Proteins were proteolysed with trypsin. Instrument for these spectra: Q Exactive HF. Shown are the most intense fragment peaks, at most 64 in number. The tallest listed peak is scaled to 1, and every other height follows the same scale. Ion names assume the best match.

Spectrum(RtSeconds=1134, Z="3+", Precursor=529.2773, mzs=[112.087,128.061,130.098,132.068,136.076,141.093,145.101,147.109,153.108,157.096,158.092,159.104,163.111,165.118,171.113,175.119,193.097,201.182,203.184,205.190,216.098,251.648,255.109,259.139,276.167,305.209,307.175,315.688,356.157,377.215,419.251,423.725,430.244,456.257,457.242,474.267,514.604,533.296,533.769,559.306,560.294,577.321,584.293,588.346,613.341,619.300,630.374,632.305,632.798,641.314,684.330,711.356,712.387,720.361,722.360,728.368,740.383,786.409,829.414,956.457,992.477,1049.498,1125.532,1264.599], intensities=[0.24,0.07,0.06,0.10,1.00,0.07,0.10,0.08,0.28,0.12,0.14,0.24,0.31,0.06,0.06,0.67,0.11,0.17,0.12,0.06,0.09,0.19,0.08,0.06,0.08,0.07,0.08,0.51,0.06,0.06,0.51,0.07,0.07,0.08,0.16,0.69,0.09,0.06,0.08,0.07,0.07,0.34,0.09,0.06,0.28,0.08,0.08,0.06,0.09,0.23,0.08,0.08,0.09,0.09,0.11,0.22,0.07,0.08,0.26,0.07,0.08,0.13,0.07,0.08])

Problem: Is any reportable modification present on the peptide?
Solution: Yes, the peptide has an iTRAQ 8-plex tag on the N-terminus.

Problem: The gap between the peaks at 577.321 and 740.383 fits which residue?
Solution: Taking the difference yields 163.062, in agreement with tyrosine (Y), residue mass 163.063.

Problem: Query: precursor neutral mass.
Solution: It is 1584.810 Da, since (m/z − 1.00728) × 3 gives that value.

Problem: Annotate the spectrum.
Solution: y1 = 175.119 | y2 = 276.167 | y3 = 377.215 | y4 = 474.267 | y5 = 630.374 | y5^2 = 315.688 | y7^2 = 423.725 | y9^2 = 533.769 | y10^2 = 584.293 | b1 = 419.251 | b3 = 577.321 | b4 = 740.383 | b6 = 956.457 | y1-NH3 = 158.092 | y2-NH3 = 259.139 | y4-H2O = 456.257 | y4-NH3 = 457.242 | y5-NH3 = 613.341 | y5-NH3^2 = 307.175 | y6-NH3 = 728.368 | y7-NH3 = 829.414 | y8-NH3 = 992.477 | y9-NH3 = 1049.498 | b3-H2O = 559.306 | b3-NH3 = 560.294 | imm R-NH3 = 112.087 | imm Y = 136.076

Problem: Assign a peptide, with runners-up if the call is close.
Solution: (+304.21)-NTGYTDRPTTR
How sure: almost certain, 99%

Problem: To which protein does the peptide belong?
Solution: ADP-ribosylation factor GTPase-activating protein 3 (A0A8C2QR14), residues 425 to 435 (not unique: other genes encoding it, 8).

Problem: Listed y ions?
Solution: y1, y2, y3, y4, y5, y7, y9 and y10.